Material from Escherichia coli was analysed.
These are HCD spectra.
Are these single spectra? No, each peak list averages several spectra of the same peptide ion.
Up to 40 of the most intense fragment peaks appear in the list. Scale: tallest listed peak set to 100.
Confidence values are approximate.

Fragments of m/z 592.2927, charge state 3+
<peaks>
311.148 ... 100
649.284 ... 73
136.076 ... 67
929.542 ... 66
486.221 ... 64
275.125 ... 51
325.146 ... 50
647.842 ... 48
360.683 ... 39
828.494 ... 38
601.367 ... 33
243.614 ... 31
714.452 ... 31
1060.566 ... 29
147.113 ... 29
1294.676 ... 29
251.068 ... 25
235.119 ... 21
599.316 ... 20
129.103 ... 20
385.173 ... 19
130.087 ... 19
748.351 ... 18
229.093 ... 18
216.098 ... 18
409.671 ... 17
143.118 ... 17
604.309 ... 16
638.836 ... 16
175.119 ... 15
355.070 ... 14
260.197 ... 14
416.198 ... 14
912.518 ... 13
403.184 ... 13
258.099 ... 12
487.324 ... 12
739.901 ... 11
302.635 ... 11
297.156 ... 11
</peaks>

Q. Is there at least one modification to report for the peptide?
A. Yes. Modification entry: phosphorylation on T4.

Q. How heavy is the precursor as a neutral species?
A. First m/z − 1.00728, then × 3: 1773.856 Da.

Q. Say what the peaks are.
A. 147.113 -> y1 | 260.197 -> y2 | 487.324 -> y4 | 601.367 -> y5 | 714.452 -> y6 | 828.494 -> y7 | 929.542 -> y8 | 275.125 -> b2 | 403.184 -> b3 | 129.103 -> y1-H2O | 130.087 -> y1-NH3 | 912.518 -> y8-NH3 | 385.173 -> b3-H2O | 486.221 -> b4-H3PO4 | 243.614 -> b4-H3PO4++ | 649.284 -> b5-H3PO4 | 325.146 -> b5-H3PO4++ | 748.351 -> b6-H3PO4 | 216.098 -> int. TN | 229.093 -> int. NN | 136.076 -> imm(Y)

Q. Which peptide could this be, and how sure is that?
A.
1) HHQT[Phospho]YVTNLNNLIK | 0.99